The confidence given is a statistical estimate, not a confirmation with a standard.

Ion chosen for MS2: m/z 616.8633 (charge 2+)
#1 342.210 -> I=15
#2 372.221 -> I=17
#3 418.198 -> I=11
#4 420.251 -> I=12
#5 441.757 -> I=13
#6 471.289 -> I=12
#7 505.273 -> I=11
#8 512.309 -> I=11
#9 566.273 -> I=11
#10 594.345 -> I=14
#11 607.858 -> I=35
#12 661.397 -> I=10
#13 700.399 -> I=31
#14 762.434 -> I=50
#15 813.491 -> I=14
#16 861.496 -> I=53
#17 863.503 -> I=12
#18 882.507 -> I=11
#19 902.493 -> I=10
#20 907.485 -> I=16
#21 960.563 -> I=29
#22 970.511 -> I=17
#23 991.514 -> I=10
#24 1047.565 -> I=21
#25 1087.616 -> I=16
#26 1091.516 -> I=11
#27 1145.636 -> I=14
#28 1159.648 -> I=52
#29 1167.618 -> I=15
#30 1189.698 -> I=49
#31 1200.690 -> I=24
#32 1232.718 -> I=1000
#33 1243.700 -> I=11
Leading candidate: K(+57.02)SVVTGAISSVK
Confidence in the match: leaning
Annotation: 420.251 (y4) | 661.397 (y7) | 762.434 (y8) | 861.496 (y9) | 960.563 (y10) | 372.221 (b3) | 471.289 (b4) | 700.399 (b7) | 813.491 (b8) | 882.507 (b9-H2O) | 441.757 (b9-H2O²⁺) | 970.511 (b10-NH3) | 607.858 (p-H2O²⁺) | 1232.718 (p)

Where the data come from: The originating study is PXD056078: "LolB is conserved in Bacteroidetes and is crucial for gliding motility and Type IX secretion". Biological source: Flavobacterium johnsoniae. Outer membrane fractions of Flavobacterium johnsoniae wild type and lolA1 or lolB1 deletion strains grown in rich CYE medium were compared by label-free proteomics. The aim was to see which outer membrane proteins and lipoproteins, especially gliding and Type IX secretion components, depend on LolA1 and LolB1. The protease used was trypsin. Which instrument? timsTOF Pro.